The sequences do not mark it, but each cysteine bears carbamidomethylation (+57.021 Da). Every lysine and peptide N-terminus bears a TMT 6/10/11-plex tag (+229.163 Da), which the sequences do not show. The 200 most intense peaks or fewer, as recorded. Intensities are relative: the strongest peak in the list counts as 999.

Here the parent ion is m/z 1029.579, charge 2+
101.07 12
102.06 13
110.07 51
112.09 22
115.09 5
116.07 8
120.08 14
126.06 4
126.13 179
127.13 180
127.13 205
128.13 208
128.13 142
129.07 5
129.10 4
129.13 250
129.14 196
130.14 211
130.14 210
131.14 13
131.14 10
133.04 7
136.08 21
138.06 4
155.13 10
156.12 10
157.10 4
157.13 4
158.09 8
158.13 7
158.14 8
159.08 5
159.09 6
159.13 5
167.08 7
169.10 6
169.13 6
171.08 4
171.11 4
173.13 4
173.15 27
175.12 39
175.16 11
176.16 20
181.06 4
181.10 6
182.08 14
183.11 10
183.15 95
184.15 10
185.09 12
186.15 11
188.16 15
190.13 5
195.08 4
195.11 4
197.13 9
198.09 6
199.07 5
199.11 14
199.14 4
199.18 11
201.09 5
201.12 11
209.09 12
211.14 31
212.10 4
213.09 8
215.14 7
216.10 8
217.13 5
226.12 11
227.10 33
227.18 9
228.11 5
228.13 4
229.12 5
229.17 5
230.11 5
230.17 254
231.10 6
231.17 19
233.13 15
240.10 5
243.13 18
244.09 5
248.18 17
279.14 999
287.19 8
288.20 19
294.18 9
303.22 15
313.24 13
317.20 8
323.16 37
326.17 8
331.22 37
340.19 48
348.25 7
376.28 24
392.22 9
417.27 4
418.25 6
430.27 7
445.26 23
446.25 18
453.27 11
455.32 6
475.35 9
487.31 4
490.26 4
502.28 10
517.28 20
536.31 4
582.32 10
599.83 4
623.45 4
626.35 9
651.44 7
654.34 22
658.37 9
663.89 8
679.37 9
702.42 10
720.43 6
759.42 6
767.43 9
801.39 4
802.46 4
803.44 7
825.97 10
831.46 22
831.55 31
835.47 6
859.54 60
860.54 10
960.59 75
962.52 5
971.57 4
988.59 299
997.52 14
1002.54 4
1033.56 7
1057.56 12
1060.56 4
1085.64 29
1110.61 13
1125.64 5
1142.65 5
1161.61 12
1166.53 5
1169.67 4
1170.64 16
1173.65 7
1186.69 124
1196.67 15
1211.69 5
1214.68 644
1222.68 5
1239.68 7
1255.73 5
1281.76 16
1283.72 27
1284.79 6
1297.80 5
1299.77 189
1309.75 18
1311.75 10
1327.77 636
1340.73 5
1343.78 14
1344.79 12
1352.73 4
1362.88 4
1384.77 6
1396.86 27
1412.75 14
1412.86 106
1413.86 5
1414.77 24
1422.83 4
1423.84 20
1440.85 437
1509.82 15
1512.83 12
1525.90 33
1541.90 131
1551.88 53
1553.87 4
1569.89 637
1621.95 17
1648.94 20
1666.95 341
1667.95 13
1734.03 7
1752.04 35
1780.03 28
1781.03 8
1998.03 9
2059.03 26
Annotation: y_1 182.08, y_2 279.14, y_3 392.22, b_1 331.22, b_2 445.26, b_3 502.28, b_4 859.54, b_5 988.59, b_6 1085.64, b_7 1214.68, b_8 1327.77, b_9 1440.85, b_10 1569.89, b_11 1666.95, b_12 1780.03, b_5-NH3 971.57, b_7-H2O 1196.67, b_8-H2O 1309.75, b_9-H2O 1422.83, b_9-NH3 1423.84, b_10-H2O 1551.88, b_11-H2O 1648.94, a_1 303.22, a_2 417.27, a_4 831.55, a_5 960.59, a_7 1186.69, a_8 1299.77, a_9 1412.86, a_10 1541.90, a_12 1752.04, internal PI-CO 183.15, internal EP-CO 199.11, internal LL-CO 199.18, internal EP-H2O 209.09, internal PI 211.14, internal EL-CO 215.14, internal EP 227.10, internal LL 227.18, internal EL 243.13, internal PEL 340.19, internal PELL 453.27, internal KE 487.31, internal PELLE 582.32, internal NGKE 658.37, internal PELLEP 679.37, imm. E 102.06, imm. Y 136.08, whole tag 230.17, reporter 126.13, reporter 127.13, reporter 127.13, reporter 128.13, reporter 128.13, reporter 129.13, reporter 129.14, reporter 130.14, reporter 130.14, reporter 131.14, reporter 131.14, internal PI-CO M+1 184.15, internal EP M+1 228.11, whole tag M+1 231.17, b_4 M+1 860.54, a_9 M+1 1413.86, b_11 M+1 1667.95, b_12 M+1 1781.03
Putative peptide: TNGKEPELLEPIPY (99%)
Modifications: only the fixed ones
Calculated monoisotopic mass: 2057.1451 Da
Intensity explained: 85%
Cleavages seen: 13 of 13
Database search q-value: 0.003
Protein: Large ribosomal subunit protein eL21 (RPL21, P46778)
Residues: 143-156
Observed mass: 2057.143 Da
Termini: one end was not made by the enzyme
Stretches of unproven order: none

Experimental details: The material is from Homo sapiens. Conditions of this sample: strain: iPSC line with NKX2-1 GFP and SFTPC tdTomato reporters; material: iPSC-derived alveolar epithelial type 2 cells; genotype: doxycycline-inducible KRAS G12D in AAVS1; extract: whole proteome; tmt mix: doxycycline vs vehicle. The peptides come from proteins digested with trypsin. Recorded on Q Exactive HF-X. These are deconvoluted peaks, so an ion of higher charge, the precursor included, can appear at its 1+ m/z.